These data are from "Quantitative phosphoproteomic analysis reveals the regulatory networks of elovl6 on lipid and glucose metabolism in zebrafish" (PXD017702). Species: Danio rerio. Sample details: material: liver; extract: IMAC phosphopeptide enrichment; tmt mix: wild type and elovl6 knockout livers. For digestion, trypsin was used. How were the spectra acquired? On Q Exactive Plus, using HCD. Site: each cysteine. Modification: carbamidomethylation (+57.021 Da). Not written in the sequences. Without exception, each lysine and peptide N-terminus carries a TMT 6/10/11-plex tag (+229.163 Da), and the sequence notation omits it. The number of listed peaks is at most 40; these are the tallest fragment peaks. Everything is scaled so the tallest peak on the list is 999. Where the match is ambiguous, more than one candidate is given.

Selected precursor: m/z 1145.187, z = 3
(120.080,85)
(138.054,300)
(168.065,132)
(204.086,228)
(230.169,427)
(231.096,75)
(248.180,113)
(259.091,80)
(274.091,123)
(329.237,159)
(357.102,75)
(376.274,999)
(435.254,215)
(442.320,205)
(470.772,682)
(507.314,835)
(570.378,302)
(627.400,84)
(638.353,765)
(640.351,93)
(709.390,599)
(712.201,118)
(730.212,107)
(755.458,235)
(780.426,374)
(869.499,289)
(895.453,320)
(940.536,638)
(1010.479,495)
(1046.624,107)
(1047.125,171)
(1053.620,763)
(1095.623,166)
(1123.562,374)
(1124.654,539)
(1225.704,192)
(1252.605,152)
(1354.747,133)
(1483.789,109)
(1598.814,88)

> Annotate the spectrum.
[(376.274, "y1"), (507.314, "y2"), (638.353, "y3"), (709.390, "y4"), (780.426, "y5"), (895.453, "y6"), (1010.479, "y7"), (1123.562, "y8"), (1252.605, "y9"), (329.237, "b1"), (442.320, "b2"), (570.378, "b3"), (627.400, "b4"), (755.458, "b5"), (869.499, "b6"), (940.536, "b7"), (1053.620, "b8"), (1124.654, "b9"), (1225.704, "b10"), (1354.747, "b11"), (1483.789, "b12"), (1598.814, "b13"), (231.096, "internal TE"), (259.091, "internal EE"), (230.169, "intact tag")]

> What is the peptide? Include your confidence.
VLQGQNALATEEDGS(ph)DDEELDDAAMMK [firm]